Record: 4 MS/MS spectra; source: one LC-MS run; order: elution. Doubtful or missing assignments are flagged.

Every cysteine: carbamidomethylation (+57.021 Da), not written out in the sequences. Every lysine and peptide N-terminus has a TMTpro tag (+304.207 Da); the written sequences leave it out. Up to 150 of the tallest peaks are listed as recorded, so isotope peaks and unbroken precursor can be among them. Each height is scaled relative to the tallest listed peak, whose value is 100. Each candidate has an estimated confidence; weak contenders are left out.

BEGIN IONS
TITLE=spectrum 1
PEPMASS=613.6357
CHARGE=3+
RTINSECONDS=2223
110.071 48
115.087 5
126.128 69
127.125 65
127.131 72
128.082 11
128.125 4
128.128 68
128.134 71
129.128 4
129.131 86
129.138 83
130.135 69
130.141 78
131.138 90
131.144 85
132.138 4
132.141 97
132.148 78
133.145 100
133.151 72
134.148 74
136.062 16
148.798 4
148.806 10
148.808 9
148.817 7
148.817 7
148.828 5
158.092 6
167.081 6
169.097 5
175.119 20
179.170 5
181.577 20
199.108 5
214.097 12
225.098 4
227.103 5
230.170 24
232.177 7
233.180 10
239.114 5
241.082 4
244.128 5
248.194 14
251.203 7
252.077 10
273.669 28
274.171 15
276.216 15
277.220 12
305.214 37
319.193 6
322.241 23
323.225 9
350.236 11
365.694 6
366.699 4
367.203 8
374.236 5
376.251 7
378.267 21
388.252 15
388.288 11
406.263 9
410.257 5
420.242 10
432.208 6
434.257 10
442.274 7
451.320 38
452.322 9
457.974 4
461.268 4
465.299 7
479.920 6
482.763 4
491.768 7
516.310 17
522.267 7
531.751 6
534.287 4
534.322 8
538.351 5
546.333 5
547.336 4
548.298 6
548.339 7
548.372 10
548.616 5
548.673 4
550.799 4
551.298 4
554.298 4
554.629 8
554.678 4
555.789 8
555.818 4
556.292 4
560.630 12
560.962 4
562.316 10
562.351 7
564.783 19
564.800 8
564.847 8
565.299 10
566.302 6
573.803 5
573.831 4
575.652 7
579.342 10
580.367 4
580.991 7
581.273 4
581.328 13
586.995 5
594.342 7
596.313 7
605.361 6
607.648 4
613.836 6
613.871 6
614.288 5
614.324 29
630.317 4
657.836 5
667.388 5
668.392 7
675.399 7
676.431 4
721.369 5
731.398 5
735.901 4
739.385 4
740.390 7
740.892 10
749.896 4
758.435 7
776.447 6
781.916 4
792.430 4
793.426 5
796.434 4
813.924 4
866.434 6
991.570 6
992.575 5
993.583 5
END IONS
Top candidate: unassigned

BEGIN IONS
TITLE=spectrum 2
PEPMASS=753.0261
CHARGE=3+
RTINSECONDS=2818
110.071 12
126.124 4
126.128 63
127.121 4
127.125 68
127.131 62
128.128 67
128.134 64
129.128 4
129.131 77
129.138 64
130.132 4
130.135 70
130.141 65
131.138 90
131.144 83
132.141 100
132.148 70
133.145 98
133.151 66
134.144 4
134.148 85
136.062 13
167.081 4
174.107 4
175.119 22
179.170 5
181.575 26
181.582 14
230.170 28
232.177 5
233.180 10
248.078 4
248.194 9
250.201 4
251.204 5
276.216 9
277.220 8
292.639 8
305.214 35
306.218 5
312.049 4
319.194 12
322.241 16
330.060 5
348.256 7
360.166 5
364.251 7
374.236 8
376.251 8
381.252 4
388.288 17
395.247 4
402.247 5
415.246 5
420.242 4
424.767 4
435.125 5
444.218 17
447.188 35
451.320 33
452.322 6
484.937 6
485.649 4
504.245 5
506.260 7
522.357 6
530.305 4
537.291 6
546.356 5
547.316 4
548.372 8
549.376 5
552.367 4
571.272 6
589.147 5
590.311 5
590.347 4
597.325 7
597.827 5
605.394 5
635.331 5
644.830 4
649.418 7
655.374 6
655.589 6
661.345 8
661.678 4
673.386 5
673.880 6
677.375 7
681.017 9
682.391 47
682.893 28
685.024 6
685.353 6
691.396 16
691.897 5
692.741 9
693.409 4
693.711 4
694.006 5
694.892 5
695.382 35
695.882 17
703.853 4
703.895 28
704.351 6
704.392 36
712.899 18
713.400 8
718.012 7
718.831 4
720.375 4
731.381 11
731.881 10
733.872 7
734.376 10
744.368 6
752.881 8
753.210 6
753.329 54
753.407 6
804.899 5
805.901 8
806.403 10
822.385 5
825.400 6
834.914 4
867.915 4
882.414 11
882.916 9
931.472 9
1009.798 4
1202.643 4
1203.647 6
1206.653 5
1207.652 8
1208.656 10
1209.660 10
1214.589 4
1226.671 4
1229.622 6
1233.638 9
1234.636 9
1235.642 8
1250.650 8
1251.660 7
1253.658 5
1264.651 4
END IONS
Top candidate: no confident match

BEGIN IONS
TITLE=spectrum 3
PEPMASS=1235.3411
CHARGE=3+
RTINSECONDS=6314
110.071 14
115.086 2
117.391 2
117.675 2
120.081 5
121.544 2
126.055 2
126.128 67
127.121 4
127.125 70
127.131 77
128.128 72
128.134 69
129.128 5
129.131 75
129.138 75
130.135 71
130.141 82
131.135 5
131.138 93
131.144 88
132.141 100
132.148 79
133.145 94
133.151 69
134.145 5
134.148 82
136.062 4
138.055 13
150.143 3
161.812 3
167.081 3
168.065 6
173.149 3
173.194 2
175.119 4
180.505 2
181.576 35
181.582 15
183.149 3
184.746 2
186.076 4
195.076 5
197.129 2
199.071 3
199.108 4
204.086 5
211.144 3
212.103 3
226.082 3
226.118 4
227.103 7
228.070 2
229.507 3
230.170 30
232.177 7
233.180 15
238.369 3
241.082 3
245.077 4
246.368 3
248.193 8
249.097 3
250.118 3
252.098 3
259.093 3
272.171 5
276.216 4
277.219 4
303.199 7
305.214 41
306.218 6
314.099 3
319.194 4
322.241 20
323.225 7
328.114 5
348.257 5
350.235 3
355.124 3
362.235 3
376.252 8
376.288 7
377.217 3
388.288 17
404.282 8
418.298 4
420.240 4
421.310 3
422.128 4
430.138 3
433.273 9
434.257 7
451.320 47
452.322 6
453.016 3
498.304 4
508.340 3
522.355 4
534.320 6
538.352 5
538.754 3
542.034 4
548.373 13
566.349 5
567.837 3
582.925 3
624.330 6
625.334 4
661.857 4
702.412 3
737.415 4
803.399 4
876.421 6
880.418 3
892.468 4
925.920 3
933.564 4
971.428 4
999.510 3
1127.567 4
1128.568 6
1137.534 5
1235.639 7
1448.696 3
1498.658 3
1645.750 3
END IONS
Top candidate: no reliable match

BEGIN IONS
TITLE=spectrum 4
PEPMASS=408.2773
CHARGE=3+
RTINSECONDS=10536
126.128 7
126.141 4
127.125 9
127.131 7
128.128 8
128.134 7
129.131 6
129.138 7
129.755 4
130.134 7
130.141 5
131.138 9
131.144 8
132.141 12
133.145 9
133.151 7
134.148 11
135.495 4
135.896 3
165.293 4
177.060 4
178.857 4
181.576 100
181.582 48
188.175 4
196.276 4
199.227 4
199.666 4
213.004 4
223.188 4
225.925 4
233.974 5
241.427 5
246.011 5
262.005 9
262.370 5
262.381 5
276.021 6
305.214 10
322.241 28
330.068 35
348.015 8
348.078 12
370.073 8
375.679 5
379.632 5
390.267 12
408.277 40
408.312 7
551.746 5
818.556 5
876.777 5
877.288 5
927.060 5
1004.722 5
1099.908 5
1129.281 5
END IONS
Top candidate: unassigned

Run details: The origin of the sample is Mus musculus. Cells lysed in urea buffer, reduced, alkylated, digested with LysC and trypsin, TMTpro 16-plex labelled and pooled. Phosphopeptides enriched by sequential metal oxide affinity chromatography (SMOAC), basic reversed-phase fractionated, analysed on an Orbitrap Eclipse with HCD MS2 or SPS MS3. Protease: trypsin. The measurements used Orbitrap Eclipse as the mass spectrometer and HCD for fragmentation.